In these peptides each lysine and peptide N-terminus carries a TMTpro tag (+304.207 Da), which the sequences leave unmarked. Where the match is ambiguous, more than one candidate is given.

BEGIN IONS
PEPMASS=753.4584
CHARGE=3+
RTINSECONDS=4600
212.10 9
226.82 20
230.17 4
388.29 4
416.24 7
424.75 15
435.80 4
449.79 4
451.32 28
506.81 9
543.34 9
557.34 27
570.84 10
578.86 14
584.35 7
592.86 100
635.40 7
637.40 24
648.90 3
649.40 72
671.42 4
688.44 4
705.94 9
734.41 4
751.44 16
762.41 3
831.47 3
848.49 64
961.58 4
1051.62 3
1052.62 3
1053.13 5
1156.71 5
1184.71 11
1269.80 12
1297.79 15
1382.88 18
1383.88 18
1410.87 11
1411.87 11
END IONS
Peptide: RVQPINTALIPNWK
Probability: 99%
Other contenders: -
Calculated monoisotopic mass: 2257.3556 Da; Explained intensity: 84%; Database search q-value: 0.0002; Observed mass: 2257.353 Da
Matched peaks: internal-PN (212.10) | y4-NH3++ (416.24) | y4++ (424.75) | b5++ (449.79) | y1 (451.32) | b6++ (506.81) | b7++ (557.34) | b8++ (592.86) | y2 (637.40) | b9++ (649.40) | b3-NH3 (671.42) | b3 (688.44) | b10++ (705.94) | y3-NH3 (734.41) | y3 (751.44) | y4-NH3 (831.47) | y4 (848.49) | y5 (961.58) | a8 (1156.71) | b8 (1184.71) | a9 (1269.80) | b9 (1297.79) | a10 (1382.88) | a10 13C (1383.88) | b10 (1410.87) | b10 13C (1411.87)

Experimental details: Protease for the digest: trypsin. Note that the instrument was Orbitrap Fusion Lumos.